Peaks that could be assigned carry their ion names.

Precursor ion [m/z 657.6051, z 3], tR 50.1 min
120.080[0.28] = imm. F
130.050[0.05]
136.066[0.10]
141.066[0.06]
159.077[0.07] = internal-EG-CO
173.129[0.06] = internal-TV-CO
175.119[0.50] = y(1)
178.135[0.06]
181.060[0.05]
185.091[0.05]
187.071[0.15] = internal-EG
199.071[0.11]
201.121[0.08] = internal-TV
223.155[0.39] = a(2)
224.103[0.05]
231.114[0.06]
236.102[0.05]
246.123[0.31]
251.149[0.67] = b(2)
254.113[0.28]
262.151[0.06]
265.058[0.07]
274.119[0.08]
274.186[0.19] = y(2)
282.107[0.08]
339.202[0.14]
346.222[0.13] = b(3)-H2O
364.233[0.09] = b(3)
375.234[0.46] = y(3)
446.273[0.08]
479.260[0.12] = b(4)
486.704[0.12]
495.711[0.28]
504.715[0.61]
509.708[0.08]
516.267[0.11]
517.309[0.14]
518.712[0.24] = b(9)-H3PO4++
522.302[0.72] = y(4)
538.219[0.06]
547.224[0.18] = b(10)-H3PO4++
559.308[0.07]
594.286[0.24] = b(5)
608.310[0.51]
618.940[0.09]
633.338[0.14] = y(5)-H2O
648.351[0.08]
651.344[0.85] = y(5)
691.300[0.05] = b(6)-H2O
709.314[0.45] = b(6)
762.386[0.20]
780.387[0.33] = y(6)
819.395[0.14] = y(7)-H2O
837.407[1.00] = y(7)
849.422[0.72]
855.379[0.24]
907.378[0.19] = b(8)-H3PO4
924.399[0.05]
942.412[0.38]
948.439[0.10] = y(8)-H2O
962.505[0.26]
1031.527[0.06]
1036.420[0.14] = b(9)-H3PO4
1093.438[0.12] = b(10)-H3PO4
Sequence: HLLDDDES(ph)EGEEFTVR [0.99]
Mods: phosphorylation on S8; Chemical formula: C79H120N21O36P; Backbone bonds with an ion: 12 of 15; Protein: Recombining binding protein suppressor of hairless (RBPJ, Q06330); Residues: 223-238; Protein's organism: Homo sapiens; Termini: one end was not made by the enzyme; Residues whose order the peaks leave open: H1-L2, E7-E9

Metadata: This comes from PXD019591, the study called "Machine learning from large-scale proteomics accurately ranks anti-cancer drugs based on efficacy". The material is from Homo sapiens. Sample conditions: material: cancer cell line. Digestion protease: trypsin. Measured on Q Exactive Plus.